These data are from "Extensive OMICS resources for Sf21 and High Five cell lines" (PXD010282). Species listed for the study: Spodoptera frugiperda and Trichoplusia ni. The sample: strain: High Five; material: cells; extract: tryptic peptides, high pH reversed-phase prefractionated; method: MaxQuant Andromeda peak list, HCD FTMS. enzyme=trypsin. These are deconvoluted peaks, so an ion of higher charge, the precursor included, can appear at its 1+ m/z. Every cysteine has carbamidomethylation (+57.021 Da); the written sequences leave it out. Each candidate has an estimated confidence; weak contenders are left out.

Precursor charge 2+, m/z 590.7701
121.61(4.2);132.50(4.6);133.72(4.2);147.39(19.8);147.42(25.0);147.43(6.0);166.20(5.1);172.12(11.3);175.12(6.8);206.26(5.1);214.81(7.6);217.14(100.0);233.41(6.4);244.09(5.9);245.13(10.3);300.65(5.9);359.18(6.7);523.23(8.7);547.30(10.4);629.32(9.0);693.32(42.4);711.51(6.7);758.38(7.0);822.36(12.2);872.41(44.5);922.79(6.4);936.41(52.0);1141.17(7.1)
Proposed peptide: MLNEGLDM(ox)NK - high, 90%
Elemental formula: C47H81N13O18S2
Mass error: -0.6 ppm
Bond coverage: 4 of 9
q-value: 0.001
Protein match: SAP30-binding protein (LOC113505280, A0A7E5WU62)
Precursor neutral mass: 1179.526 Da
Residues whose order the peaks leave open: M1-L2, G5-L6, D7-K10
Matched peaks:
- 217.14: a(2)
- 244.09: int NE
- 245.13: b(2)
- 359.18: b(3)
- 523.23: y(4)
- 693.32: y(6)
- 822.36: y(7)
- 872.41: y(8)-CH4SO
- 936.41: y(8)